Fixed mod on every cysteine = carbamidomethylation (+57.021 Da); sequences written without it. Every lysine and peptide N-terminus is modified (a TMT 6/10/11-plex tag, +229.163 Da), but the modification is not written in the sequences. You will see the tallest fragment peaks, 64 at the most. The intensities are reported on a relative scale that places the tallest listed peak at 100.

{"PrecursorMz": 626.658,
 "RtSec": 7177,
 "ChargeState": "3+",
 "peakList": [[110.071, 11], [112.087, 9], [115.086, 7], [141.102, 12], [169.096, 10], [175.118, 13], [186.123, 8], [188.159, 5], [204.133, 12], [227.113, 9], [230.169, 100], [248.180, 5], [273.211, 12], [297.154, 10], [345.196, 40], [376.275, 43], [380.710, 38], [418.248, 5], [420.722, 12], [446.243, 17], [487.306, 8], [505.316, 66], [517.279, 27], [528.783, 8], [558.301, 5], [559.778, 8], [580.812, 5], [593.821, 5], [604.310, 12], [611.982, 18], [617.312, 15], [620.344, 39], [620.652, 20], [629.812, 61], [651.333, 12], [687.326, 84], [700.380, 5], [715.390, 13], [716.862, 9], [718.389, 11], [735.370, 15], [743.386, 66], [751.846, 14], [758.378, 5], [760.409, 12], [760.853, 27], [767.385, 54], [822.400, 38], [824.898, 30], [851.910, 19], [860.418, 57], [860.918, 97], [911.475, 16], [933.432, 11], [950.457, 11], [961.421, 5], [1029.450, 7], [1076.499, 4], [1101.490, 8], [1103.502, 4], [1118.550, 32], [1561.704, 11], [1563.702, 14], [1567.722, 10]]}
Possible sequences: {"DTASRPAQSDDEK": "almost certain"}
Elemental formula: C71[13C]8H130N20[15N]2O30
Monoisotopic mass: 1876.9532 Da
Intensity explained: 66%
Bond coverage: 11 of 12
Precursor neutral mass: 1876.952 Da
Marked peaks:
112.087  imm R-NH3
141.102  PA-CO internal
169.096  PA internal
230.169  cleaved tag
297.154  PAQ internal
345.196  b1
376.275  y1
380.710  b5²⁺
418.248  a2
420.722  b6-NH3²⁺
446.243  b2
487.306  y2-H2O
505.316  y2
517.279  b3
528.783  b8²⁺
559.778  y8²⁺
604.310  b4
620.344  y3
620.652  precursor-H2O³⁺
629.812  b10²⁺
687.326  b11²⁺
716.862  y11²⁺
735.370  y4
743.386  b5-NH3
751.846  b12²⁺
758.378  y12-H2O²⁺
760.409  b5
767.385  y12²⁺
822.400  y5
911.475  b7-NH3
933.432  y6-NH3
950.457  y6
1118.550  y8

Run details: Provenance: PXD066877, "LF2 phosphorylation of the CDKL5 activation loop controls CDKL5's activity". Origin (species): Chlamydomonas reinhardtii. Sample conditions: method: TMT 6-plex, Q Exactive Plus. The proteins underwent trypsin digestion. Which fragmentation method? HCD.